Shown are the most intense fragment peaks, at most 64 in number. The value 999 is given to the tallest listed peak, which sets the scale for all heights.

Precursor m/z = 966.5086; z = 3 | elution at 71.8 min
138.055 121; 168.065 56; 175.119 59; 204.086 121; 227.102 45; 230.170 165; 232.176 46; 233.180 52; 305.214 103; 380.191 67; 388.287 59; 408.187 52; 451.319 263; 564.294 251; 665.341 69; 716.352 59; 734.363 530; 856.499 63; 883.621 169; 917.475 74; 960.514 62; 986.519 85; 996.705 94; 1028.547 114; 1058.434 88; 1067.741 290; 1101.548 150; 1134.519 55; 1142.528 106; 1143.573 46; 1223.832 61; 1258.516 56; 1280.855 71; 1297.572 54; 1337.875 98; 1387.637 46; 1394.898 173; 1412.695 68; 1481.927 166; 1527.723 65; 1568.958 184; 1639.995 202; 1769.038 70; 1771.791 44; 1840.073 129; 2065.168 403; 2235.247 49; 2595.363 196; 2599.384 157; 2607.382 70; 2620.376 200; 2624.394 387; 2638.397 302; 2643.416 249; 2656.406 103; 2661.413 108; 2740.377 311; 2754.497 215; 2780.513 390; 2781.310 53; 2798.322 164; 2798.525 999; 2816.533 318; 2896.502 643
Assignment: [+304.2071]-GSDTS[+79.9663]PEAEASSGGGGVALK[+304.2071]K[+304.2071] (99%)
Mods: a TMTpro tag on the N-terminus, phosphorylation on S5, a TMTpro tag on K20 and a TMTpro tag on K21; Chemical formula: C101[13C]21H205N26[15N]6O45P; Theoretical neutral mass: 2896.5001 Da; Error: +1.3 ppm; Intensity explained: 30%; Protein match: Large neutral amino acids transporter small subunit 2 (Slc7a8, Q9WVR6); Location: 19-39; Protein's organism: Rattus norvegicus; Stretches of unproven order: G1-D3, S5-E7, G16-V17
Annotation: y1 451.32 | y2 883.62 | y3 996.71 | y4 1067.74 | y6 1223.83 | y7 1280.86 | y8 1337.88 | y9 1394.90 | y10 1481.93 | y11 1568.96 | y12 1640.00 | y13 1769.04 | y14 1840.07 | b3 564.29 | b4 665.34 | b7 1058.43 | b9 1258.52 | b5-H3PO4 734.36 | intact tag 305.21

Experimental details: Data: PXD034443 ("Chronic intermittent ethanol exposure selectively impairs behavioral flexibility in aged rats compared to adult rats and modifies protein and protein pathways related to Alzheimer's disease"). This sample is of Rattus norvegicus origin. The sample: material: hippocampus; time: aged (70 weeks old at start); extract: phosphopeptide enrichment; tmt mix: ethanol gavage and water gavage rats; fraction: 11. The peptides come from proteins digested with trypsin. Data acquired on Q Exactive HF.